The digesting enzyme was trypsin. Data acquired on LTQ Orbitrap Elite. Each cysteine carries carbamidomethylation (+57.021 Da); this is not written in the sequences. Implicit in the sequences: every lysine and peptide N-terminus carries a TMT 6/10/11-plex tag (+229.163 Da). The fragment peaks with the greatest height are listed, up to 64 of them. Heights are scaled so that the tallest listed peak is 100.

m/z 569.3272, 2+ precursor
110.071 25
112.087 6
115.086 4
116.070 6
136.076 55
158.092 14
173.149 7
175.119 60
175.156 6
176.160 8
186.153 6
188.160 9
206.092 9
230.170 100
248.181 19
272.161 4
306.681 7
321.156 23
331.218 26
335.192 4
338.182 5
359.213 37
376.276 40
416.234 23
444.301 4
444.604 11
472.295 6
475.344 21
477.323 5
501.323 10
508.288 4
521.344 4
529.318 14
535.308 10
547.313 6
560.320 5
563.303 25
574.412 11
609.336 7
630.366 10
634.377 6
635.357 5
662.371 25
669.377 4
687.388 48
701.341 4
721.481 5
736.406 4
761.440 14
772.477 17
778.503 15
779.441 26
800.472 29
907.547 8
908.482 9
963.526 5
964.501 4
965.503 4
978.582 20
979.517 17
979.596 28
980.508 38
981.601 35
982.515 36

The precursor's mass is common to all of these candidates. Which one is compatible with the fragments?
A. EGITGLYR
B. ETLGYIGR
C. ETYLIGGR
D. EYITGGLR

The answer is A.

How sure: 0.95
Ion assignments: y_1 = 175.119, y_2 = 338.182, y_4 = 508.288, y_5 = 609.336, y_7 = 779.441, b_1 = 359.213, b_2 = 416.234, b_3 = 529.318, b_4 = 630.366, b_5 = 687.388, b_6 = 800.472, b_7 = 963.526, y_1-NH3 = 158.092, y_2-NH3 = 321.156, b_5-H2O = 669.377, a_1 = 331.218, a_3 = 501.323, a_6 = 772.477, p-H2O++ = 560.320, internal-GIT = 272.161, imm(R-NH3) = 112.087, imm(Y) = 136.076, tag ion = 230.170